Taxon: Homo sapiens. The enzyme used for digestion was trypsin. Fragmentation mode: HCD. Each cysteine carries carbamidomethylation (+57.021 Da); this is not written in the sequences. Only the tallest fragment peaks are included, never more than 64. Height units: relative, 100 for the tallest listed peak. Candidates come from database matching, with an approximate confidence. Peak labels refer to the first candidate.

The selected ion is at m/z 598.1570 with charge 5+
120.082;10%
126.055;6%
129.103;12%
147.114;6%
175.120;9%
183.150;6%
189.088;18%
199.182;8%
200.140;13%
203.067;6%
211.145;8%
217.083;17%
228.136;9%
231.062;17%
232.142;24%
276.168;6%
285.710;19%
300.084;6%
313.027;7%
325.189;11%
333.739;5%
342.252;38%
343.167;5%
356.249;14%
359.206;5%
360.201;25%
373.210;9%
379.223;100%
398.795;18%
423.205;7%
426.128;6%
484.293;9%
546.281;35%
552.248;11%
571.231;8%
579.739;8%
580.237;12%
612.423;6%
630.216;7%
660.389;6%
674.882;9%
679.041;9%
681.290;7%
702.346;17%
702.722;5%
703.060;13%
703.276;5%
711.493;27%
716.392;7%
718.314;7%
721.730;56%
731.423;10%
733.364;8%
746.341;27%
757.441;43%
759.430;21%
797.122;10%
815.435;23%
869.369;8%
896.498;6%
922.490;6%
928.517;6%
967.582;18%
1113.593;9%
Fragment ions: y_21+++ (721.730); b_6 (711.493); y_7 (815.435); y_22+++ (759.430); y_6 (702.346); b_6++ (356.249); b_5+++ (200.140); y_20+++ 13C (703.060); y_1-H2O (129.103); y_23+++ (797.122); y_3 (373.210); y_10 (1113.593); y_19+++ (679.041); y_16++ (896.498); y_1 (147.114); y_8 (928.517); y_20+++ (702.722); y_6-NH3++ (343.167)
Best hit: RKTLVLIGASGVGRSHIKNALLSQNPEK (fairly confident)
Modified residues: none
Molecular formula: C130H228N42O38
Theoretical neutral mass: 2985.7200 Da
Precursor error: +9.6 ppm
Share of listed intensity explained: 29%
Protein: 55 kDa erythrocyte membrane protein (MPP1, Q00013)
Location: 282-309
Protein's organism: Homo sapiens
Precursor neutral mass: 2985.749 Da
Order not fixed by the main ion series: R1-V5, S10-V12, G13-K18, N19-A20, S23-N25, P26-E27